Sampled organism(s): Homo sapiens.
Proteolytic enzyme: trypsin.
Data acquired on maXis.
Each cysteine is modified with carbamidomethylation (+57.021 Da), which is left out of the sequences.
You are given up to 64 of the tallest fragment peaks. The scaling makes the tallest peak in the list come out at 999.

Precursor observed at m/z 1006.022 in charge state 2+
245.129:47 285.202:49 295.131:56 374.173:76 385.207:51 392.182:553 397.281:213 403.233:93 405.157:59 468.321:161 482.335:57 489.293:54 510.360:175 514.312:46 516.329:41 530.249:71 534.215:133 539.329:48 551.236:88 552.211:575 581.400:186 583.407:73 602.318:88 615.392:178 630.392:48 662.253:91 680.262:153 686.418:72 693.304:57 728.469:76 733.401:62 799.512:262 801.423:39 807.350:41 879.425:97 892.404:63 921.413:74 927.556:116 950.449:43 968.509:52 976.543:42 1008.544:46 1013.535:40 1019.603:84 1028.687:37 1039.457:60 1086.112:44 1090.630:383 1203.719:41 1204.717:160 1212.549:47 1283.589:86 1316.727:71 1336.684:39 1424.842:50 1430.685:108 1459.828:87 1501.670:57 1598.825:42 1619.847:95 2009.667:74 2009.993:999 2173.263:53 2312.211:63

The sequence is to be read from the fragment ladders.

The neutral mass is 2010.029 Da for the 2+ precursor at m/z 1006.022.

y series, C-terminal residue first, counted from water plus a proton (19.018):
y2 295.131: +276.113 = tentatively E + F, order unknown
y3 392.182: +97.051 = P
y4 552.211: +160.029 = C(+57.02)
y5 680.262: +128.051 = Q
y7 921.413: +241.151 = tentatively L/I + Q, order unknown
y9 1212.549: +291.136 = tentatively Q + Y, order unknown
y10 1283.589: +71.040 = A
Subtracting the last y ion from MH+: 727.45 = residues not identified by this step

b ladder as read from the N-terminus, with a proton (1.007) as the base:
b ion 397.281: +396.274 = residues not identified by this step
b ion 510.360: +113.079 = L/I
b ion 581.400: +71.040 = A
b ion 728.469: +147.069 = F
b ion 799.512: +71.043 = A
b ion 927.556: +128.044 = Q
b ion 1090.630: +163.074 = Y
b ion 1203.719: +113.089 = L/I
b ion 1459.828: +256.109 = perhaps Q + Q
b ion 1619.847: +160.019 = C(+57.02)
Subtract the last b ion from the whole peptide (MH+, less water): 373.18 = residues not identified by this step

Given the precursor mass, the b ion at 1203.719 and the y ion at 680.262 break bonds that are 128.06 apart: Q

Reading, N- to C-terminus: <396.274>LAFAQYLQQCP<276.113> (unresolved stretches are given as masses). L stands for leucine or isoleucine, which have the same mass.

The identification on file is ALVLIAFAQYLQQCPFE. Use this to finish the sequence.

ALVL accounts for the 396.274 gap (calc. 396.274).
FE accounts for the 276.113 gap (calc. 276.111).
The whole peptide comes to 2010.028 Da, against 2010.029 measured.

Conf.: 99%
Identified fragments: {"int PF": 245.129, "y2": 295.131, "y3-H2O": 374.173, "y3": 392.182, "b4": 397.281, "int IAFA": 403.233, "int CPF": 405.157, "b5": 510.360, "y4": 552.211, "b6": 581.400, "y5-H2O": 662.253, "y5": 680.262, "b7": 728.469, "b8": 799.512, "y7": 921.413, "b9": 927.556, "b10": 1090.630, "b11": 1203.719, "y9": 1212.549, "y10": 1283.589, "b13": 1459.828, "y12": 1501.670, "b14": 1619.847}